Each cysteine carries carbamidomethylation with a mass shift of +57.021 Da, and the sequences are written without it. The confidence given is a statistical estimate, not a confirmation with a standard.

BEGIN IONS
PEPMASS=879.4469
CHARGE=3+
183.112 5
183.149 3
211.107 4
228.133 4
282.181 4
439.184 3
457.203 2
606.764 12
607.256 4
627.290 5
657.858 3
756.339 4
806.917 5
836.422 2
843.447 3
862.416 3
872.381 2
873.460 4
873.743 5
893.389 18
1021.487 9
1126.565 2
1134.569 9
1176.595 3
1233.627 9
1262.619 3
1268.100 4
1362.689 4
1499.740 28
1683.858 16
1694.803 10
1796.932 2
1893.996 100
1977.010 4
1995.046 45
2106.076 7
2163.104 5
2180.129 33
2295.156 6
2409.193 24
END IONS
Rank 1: LNGGDGQTPIAIHEVIKHESFSMR (0.99)
PTMs: none; Calculated mass: 2635.3177 Da; Error: +0.5 ppm; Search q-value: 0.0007; Protein: Peptidase S1 domain-containing protein (NEMVEDRAFT_v1g83864, A7RJF4); Taxon: Nematostella vectensis
Marked peaks: 211.107 = b2-17, 228.133 = b2, 282.181 = int. PIA, 457.203 = b5, 627.290 = y5, 756.339 = y6, 806.917 = y13^2, 893.389 = y7, 1021.487 = y8, 1134.569 = y9, 1176.595 = y21^2, 1233.627 = y10, 1362.689 = y11, 1499.740 = y12, 1683.858 = y14, 1796.932 = y15, 1893.996 = y16, 1995.046 = y17, 2106.076 = y18-17, 2163.104 = y19-17, 2180.129 = y19, 2295.156 = y20, 2409.193 = y22

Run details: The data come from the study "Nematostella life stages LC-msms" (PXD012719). Taxon: Nematostella vectensis. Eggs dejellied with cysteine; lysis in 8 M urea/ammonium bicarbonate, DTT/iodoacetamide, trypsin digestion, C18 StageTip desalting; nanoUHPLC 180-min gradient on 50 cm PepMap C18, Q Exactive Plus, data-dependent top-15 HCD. enzyme=trypsin. Fragment m/z values are singly charged equivalents where a charge could be assigned, and as recorded otherwise.